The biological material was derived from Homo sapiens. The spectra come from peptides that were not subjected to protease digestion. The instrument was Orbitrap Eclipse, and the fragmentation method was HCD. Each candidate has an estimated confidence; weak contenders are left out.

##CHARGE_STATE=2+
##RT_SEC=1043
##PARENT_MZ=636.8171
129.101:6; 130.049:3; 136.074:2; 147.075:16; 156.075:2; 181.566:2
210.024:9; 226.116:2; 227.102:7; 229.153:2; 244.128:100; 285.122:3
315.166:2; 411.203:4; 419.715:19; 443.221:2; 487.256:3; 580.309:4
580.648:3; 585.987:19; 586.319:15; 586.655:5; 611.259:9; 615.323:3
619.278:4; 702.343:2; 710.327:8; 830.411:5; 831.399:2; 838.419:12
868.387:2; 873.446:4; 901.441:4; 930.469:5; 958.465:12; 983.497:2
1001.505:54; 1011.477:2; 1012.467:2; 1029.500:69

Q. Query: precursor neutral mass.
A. M = (m/z − 1.00728) × 2 = 1271.620 Da.

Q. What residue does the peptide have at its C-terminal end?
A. That is glutamine (Q).

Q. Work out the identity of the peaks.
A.
y1	147.075
y3	315.166
y5	443.221
b3	244.128
b5	487.256
b7	615.323
b8	702.343
b9	830.411
b10	901.441
b11	958.465
b12	1029.500
y1-NH3	130.049
y2-NH3	227.102
b3-H2O	226.116
b12-H2O	1011.477
b12-NH3	1012.467
a10	873.446
a11	930.469
a12	1001.505

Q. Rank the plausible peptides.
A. ATASRGASQAGAPQ (prob. 0.99)

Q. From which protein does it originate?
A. Gelsolin (GSN, P06396), residues 28 to 41.